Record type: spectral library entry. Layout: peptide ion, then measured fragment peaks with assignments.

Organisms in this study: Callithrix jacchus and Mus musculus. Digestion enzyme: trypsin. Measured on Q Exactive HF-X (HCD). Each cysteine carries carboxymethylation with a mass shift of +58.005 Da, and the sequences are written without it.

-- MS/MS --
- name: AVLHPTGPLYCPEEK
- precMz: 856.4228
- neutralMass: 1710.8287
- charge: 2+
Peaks
126.055  7
129.102  30 <y1-H2O>
130.087  16 <y1-NH3>
134.027  8
136.076  20 <immonium Y>
136.087  13
138.056  6
141.103  6
143.118  15 <a2>
147.113  27 <y1>
159.113  17
164.083  12
171.113  24 <b2>
175.119  11
187.108  6
199.109  9 <PT internal>
204.087  8
213.309  13
213.335  15
223.155  27 <LH-CO internal>
226.119  7
227.103  11 <PE internal>
234.125  6
235.119  24 <HP internal>
239.176  8
240.133  9
251.149  25 <LH internal>
258.145  19 <y2-H2O>
263.147  13
267.112  6
272.172  6
276.155  30 <y2>
284.196  7 <b3>
304.211  17
317.219  10
337.153  6
356.148  9 <PEE internal>
376.236  7
378.165  8
378.216  9 <b8-H2O²⁺>
393.260  62 <a4>
421.255  78 <b4>
480.285  6
502.252  49 <y4>
541.233  6
629.330  6 <PTGPLY internal>
663.263  24 <y5>
705.825  8 <y12-H2O²⁺>
706.323  10 <y12-NH3²⁺>
790.345  15
824.450  7
826.329  11 <y6>
839.430  6
847.935  6
1036.480  10 <y8>
1049.576  10 <b10>
1093.486  15 <y9>
1176.515  6 <y10-H2O>
1194.527  13 <y10>
1210.595  12 <b11>
1211.575  7
1273.585  6 <y11-H2O>
1291.587  100 <y11>
1428.639  6 <y12>
Match probability: 99%

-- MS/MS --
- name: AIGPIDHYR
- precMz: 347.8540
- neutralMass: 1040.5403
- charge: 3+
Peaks
84.081  6
86.091  5
86.097  100 <immonium L/I>
86.310  3
97.299  3
98.131  2
110.071  6 <immonium H>
112.087  3 <immonium R-NH3>
118.877  2
120.081  3
127.087  33 <GP-CO internal>
129.103  4
133.046  3
136.075  3 <immonium Y>
147.113  5
155.081  44 <GP internal>
157.133  65 <a2>
175.119  13 <y1>
180.651  2
183.149  12
185.128  6 <b2>
187.071  3
191.958  3
214.819  12
247.827  2
250.155  2
253.094  3 <DH internal>
304.215  6
338.181  7 <y2>
399.455  3
475.238  25 <y3>
590.267  22 <y4>
703.353  14 <y5>
Match probability: 99%

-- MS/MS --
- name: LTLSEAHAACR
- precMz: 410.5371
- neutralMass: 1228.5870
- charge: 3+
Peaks
86.097  100 <immonium L/I>
102.055  5 <immonium E>
104.053  11
109.210  2
110.071  19 <immonium H>
120.081  25
129.102  13
130.086  10
136.076  6
142.123  9
143.081  2 <AA internal>
147.112  13
152.106  4
156.077  3
159.092  4
162.521  2
169.134  3
173.129  4 <LS-CO internal>
175.118  12 <y1>
183.113  3 <LS-H2O internal>
185.164  26
186.124  3
187.090  4
187.144  27 <a2>
189.087  2 <SE-CO internal>
197.129  7 <b2-H2O>
201.124  6 <LS internal>
213.159  6
214.051  13
215.139  11 <b2>
217.083  3 <SE internal>
226.117  2
233.165  7
252.353  2
262.139  2
299.080  5
304.217  6
331.209  9
379.172  4
407.169  4 <y3>
446.237  4
451.695  2 <y8²⁺>
478.207  10 <y4>
479.219  3
548.281  3
558.268  6
558.361  3
606.328  4
607.323  4
609.298  18
615.265  6 <y5>
686.301  7 <y6>
708.376  2
717.347  5
815.344  3 <y7>
902.372  8 <y8>
1150.483  2
Match probability: 99%

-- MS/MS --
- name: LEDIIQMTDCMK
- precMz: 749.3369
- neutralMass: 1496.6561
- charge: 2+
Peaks
110.071  33
115.086  8
120.081  55
129.066  7
129.102  53 <y1-H2O>
130.065  10
130.086  14 <y1-NH3>
132.081  8
134.027  8
136.076  65
147.113  30 <y1>
155.081  11
157.097  7
159.091  40
166.054  8
169.134  10
171.113  12
173.092  11
173.128  13
175.119  36
183.113  9
185.092  8
185.164  7
187.144  10
197.128  15
199.180  8
201.123  49
215.139  53 <a2>
216.100  8
223.107  57
225.195  10
227.175  8
228.135  9
229.118  19
229.154  28
240.134  7
242.151  12
243.133  47 <b2>
245.077  11
251.103  11
254.150  8
304.204  19
316.129  13
358.160  100 <b3>
383.192  7
439.164  15 <y3>
443.249  27 <a4>
457.249  8
471.245  18 <b4>
554.196  10 <y4>
648.346  13
655.240  20 <y5>
766.365  17
786.279  24 <y6>
884.529  8
897.310  23 <y7-NH3>
914.327  21 <y7>
952.436  22
999.553  10
1011.510  7
1027.420  41 <y8>
1081.472  9
1083.494  9
1255.531  16 <y10>
Match probability: 99%

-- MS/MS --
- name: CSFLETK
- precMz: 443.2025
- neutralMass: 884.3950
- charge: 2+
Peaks
70.066  74
72.081  35
74.061  9 <immonium T>
84.045  14 <immonium E-H2O>
84.081  34 <immonium K-NH3>
86.097  100 <immonium L/I>
87.056  3
101.071  10
102.055  9 <immonium E>
104.053  8
110.072  17
112.087  3
115.087  4
120.081  63 <immonium F>
129.066  9
129.102  42 <y1-H2O>
130.086  12 <y1-NH3>
134.027  20 <a1>
136.076  35
143.118  6
147.113  27 <y1>
157.134  15
171.113  13
173.092  4
175.119  22
176.038  5
178.050  5
185.129  7
185.164  6
196.144  11
197.129  23
199.108  7
199.180  4
201.125  5
203.049  4
212.594  6
214.155  10
215.139  10
221.059  14 <a2>
224.140  5
225.124  4
230.150  4 <y2-H2O>
231.044  3 <b2-H2O>
233.165  4
243.135  4
248.161  16 <y2>
249.055  4 <b2>
263.139  4
304.199  5
310.176  8 <y5-H2O²⁺>
312.179  6
320.124  6
322.187  7
326.171  9
340.186  4
359.193  9 <y3-H2O>
377.203  5 <y3>
417.249  5
426.253  9
490.288  8 <y4>
498.220  4
543.254  4
637.358  4 <y5>
686.405  4
Match probability: 90%